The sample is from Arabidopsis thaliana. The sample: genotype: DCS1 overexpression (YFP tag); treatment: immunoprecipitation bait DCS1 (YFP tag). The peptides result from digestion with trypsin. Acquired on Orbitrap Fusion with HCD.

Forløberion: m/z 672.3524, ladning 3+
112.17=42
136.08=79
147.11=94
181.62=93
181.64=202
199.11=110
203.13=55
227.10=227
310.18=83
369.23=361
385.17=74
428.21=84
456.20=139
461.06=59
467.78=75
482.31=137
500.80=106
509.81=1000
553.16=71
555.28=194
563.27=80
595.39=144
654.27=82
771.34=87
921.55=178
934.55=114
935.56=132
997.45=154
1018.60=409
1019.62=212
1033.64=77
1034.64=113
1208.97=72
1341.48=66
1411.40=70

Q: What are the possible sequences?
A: PESAAVSEPEPPTQILPPR [0.99]

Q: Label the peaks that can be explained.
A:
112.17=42 [?]
136.08=79 [?]
147.11=94 [?]
181.62=93 [?]
181.64=202 [?]
199.11=110 [a2]
203.13=55 [?]
227.10=227 [b2]
310.18=83 [?]
369.23=361 [y3]
385.17=74 [b4]
428.21=84 [a5]
456.20=139 [b5]
461.06=59 [?]
467.78=75 [?]
482.31=137 [y4]
500.80=106 [y9-H2O^2+]
509.81=1000 [y9^2+]
553.16=71 [?]
555.28=194 [b6]
563.27=80 [?]
595.39=144 [y5]
654.27=82 [?]
771.34=87 [b8]
921.55=178 [y8]
934.55=114 [?]
935.56=132 [?]
997.45=154 [b10]
1018.60=409 [y9]
1019.62=212 [?]
1033.64=77 [?]
1034.64=113 [?]
1208.97=72 [?]
1341.48=66 [?]
1411.40=70 [?]

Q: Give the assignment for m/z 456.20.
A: Peak at m/z 456.20, assigned b5: the first 5 residues (PESAA), charge 1+.

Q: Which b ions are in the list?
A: b2, b4, b5, b6, b8 and b10.

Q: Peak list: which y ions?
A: y3, y4, y5, y8 and y9.